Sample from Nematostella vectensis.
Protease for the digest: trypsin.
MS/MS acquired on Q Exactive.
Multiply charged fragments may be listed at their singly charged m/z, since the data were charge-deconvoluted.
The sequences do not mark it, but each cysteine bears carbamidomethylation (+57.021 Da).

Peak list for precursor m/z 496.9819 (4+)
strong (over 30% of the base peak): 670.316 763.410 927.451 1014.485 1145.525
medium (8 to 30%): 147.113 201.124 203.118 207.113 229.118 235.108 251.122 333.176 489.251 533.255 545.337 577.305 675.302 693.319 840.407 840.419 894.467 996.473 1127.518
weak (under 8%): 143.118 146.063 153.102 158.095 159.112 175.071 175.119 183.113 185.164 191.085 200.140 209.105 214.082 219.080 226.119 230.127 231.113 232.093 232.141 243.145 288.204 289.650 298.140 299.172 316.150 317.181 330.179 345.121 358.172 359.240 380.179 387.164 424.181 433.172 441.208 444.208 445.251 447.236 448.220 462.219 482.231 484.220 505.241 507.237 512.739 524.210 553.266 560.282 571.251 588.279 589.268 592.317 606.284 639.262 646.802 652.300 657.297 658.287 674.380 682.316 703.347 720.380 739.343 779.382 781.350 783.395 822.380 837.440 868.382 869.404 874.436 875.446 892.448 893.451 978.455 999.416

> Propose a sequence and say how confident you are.
* NKDFTSFMSSGIHAEGEK - confident, 99%

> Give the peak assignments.
mz,ion
1014.485,y10
670.316,y6
927.451,y9
1145.525,y11
207.113,int. SF-CO
533.255,y5
693.319,b6
840.419,y8
675.302,b6-H2O
996.473,y10-H2O
333.176,y3
1127.518,y11-H2O
147.113,y1
235.108,int. SF
214.082,int. SSG-H2O
606.284,b5
191.085,int. MS-CO
462.219,y4
243.145,b2
358.172,b3
505.241,b4
588.279,b5-H2O
232.093,int. SSG
219.080,int. MS
226.119,b2-NH3
783.395,y7
646.802,y12²⁺
652.300,y6-H2O
209.105,int. HA
444.208,y4-H2O
316.150,y3-NH3
175.071,int. SS
822.380,b7-H2O
330.179,a3

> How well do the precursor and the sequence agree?
A theoretical m/z of 496.9822 puts the error at -0.6 ppm.

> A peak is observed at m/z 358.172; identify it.
The identity of the m/z 358.172 peak is b3: the first 3 residues (NKD), charge 1+.

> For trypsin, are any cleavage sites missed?
Missed after K2; count 1.